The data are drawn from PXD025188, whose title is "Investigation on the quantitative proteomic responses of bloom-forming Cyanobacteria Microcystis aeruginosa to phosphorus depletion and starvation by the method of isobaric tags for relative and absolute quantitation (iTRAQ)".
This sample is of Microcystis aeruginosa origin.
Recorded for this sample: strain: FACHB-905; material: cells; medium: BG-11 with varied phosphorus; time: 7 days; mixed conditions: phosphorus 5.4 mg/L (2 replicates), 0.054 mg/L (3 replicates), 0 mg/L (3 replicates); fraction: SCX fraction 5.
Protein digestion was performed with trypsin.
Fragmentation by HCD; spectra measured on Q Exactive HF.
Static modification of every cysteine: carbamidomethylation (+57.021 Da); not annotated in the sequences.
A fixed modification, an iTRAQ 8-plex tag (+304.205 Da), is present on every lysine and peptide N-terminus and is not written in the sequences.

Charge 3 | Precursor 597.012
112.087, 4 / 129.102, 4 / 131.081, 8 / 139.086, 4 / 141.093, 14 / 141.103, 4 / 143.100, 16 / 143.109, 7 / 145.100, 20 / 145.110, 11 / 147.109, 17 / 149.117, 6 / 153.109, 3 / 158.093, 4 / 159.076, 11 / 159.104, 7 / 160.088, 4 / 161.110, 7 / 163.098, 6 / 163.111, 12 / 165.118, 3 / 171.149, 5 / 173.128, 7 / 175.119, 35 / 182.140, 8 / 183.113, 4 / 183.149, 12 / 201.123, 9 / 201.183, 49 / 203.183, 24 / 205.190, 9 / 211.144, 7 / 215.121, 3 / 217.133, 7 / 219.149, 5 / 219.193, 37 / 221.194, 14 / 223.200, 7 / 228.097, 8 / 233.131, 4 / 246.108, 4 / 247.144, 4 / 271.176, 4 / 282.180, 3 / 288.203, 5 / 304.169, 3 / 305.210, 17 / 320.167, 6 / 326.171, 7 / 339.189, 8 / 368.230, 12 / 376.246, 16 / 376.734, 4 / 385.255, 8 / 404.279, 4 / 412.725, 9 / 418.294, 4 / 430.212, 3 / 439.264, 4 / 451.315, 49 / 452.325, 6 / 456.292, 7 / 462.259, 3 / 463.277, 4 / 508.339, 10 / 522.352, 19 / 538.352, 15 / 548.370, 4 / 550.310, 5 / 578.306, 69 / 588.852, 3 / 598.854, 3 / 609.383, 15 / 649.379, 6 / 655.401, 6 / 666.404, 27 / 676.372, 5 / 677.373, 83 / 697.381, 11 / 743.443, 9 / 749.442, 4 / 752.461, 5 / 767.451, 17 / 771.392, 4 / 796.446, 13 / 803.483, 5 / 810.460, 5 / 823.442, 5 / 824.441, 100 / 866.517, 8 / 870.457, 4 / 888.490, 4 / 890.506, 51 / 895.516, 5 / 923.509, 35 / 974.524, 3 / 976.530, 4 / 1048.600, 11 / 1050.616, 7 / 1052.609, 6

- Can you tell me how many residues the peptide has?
  It contains 12 residues.

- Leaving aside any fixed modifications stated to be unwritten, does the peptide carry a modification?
  Modifications to report: none.

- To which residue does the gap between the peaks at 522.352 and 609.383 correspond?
  The gap amounts to 87.031; the matching residue is serine (S) at residue mass 87.032.

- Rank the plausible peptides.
  ASDVFVVTGSAK (firm, 99%)

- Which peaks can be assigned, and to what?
  228.097 (internal-TGS-18), 246.108 (internal-TGS), 305.210 (intact tag), 376.246 (b1), 451.315 (y1), 463.277 (b2), 522.352 (y2), 550.310 (a3), 578.306 (b3), 609.383 (y3), 649.379 (y4-17), 666.404 (y4), 677.373 (b4), 749.442 (y5-18), 767.451 (y5), 796.446 (a5), 824.441 (b5), 866.517 (y6), 895.516 (a6), 923.509 (b6)

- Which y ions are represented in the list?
  y1, y2, y3, y4, y5 and y6.